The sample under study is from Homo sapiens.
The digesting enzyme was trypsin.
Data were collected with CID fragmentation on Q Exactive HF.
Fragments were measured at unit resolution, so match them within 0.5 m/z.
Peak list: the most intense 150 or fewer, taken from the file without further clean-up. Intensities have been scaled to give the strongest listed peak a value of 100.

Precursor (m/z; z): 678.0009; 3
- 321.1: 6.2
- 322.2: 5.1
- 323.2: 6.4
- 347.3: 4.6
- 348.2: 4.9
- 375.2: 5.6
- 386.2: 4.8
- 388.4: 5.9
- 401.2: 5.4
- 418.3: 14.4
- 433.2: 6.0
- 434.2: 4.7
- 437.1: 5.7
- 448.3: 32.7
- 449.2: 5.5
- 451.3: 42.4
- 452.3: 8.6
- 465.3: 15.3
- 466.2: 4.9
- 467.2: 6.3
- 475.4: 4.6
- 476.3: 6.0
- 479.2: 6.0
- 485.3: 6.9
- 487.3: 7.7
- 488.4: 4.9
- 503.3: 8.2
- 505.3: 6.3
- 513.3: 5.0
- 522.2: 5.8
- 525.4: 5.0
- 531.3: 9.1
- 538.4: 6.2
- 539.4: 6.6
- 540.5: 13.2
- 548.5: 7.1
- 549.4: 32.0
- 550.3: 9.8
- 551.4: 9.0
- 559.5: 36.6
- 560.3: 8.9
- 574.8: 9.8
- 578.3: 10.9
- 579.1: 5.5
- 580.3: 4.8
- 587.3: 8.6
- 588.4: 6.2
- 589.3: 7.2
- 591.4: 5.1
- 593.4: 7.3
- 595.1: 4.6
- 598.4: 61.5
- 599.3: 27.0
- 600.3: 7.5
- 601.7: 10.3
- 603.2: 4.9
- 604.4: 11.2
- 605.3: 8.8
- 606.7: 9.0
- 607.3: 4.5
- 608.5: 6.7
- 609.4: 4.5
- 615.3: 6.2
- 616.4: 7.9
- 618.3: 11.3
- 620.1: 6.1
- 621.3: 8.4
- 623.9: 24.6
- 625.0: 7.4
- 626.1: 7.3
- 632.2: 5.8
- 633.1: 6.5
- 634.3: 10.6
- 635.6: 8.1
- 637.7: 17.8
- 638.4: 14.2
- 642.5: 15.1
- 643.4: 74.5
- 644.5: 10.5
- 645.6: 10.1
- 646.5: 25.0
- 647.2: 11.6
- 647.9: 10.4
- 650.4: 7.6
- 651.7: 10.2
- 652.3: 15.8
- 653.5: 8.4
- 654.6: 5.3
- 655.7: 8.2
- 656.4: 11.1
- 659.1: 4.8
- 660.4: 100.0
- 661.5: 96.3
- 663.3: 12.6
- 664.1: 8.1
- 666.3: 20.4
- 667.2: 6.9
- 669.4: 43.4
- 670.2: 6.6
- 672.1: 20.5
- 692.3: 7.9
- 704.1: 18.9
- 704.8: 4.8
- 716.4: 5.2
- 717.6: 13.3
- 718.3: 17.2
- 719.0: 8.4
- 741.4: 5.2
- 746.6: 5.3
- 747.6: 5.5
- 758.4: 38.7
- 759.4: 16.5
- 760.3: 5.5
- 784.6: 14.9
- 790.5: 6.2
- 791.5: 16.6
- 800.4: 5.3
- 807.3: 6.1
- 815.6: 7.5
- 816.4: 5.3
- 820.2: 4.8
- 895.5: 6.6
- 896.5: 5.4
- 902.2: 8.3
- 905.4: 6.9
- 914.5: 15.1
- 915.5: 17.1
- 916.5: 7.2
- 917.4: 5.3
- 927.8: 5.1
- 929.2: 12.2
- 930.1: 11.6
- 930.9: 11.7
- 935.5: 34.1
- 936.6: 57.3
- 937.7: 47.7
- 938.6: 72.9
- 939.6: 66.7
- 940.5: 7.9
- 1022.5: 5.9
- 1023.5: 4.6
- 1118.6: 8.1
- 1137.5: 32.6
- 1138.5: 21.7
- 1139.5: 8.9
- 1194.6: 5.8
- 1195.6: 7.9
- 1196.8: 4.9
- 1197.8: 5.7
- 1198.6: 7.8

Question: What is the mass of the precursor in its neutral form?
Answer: Computed: 2030.981 Da. Method: (m/z − 1.00728) × 3.

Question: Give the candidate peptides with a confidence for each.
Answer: [TMTpro]-QC[Carbamidomethyl]VQDSDHC[Carbamidomethyl]FK[TMTpro], probability 0.98

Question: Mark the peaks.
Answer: b1 433.2 | y4(2+) 448.3 | y1 451.3 | y1 iso1 452.3 | y6(2+) 549.4 | b7-H2O(2+) 560.3 | b2 593.4 | y2 598.4 | y2 iso1 599.3 | y7(2+) 606.7 | p-H2O(3+) 672.1 | b3 692.3 | b9(2+) 718.3 | y3 758.4 | y3 iso1 759.4 | b10(2+) or y10-H2O(2+) 791.5 | y4 895.5 | b5 935.5 | b6 1022.5 | b6 iso1 1023.5 | b7 1137.5 | b7 iso1 1138.5

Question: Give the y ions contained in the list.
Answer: y1, y2, y3, y4, y6 and y7.

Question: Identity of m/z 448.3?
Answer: The ion observed at m/z 448.3 is y4(2+). It represents the last 4 residues (HCFK), charge 2+.

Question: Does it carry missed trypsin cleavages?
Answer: Missed sites: 0.